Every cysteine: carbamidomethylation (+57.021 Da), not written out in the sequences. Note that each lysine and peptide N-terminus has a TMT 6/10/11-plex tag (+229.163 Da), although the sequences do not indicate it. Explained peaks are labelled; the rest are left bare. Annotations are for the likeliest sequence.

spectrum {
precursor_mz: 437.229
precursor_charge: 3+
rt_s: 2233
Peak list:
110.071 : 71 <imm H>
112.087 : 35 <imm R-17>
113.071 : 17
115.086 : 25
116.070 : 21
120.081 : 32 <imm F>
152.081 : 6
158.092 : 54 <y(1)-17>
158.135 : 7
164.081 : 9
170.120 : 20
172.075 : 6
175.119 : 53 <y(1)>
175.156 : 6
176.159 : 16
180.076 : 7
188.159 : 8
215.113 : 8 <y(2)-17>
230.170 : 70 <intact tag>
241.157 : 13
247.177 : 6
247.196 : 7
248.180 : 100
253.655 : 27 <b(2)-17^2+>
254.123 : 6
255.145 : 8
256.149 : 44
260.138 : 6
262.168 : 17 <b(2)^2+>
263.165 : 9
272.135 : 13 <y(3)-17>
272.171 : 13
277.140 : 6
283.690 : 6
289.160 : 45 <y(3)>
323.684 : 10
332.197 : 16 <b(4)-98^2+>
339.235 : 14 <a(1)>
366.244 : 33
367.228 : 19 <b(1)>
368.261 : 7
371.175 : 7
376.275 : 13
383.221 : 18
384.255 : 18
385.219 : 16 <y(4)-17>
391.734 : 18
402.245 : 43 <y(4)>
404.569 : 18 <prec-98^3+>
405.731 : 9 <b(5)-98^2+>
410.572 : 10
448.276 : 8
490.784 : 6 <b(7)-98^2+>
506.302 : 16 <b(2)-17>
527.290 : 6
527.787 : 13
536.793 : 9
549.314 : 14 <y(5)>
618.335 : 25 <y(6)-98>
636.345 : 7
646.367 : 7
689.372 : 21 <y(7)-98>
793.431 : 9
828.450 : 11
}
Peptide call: HRAS[Phospho]FLGGR
Chance of being right: 99%
Elemental formula: C51[13C]4H90N18[15N]O16P | Calculated monoisotopic mass: 1308.6655 Da | Explained intensity: 53% | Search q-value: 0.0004 | Protein: Protein ABHD15 (ABHD15, Q6UXT9) | Neutral mass: 1308.665 Da | Order not fixed by the main ion series: A3-S4

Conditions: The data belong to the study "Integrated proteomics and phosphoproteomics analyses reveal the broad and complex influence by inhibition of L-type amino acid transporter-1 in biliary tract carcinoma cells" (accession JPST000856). Organism(s): Homo sapiens. Recorded for this sample: strain: KKU-213; material: biliary tract cancer cells; extract: IMAC phosphopeptide enrichment. Proteins were cut into peptides with trypsin. Which instrument? Q Exactive.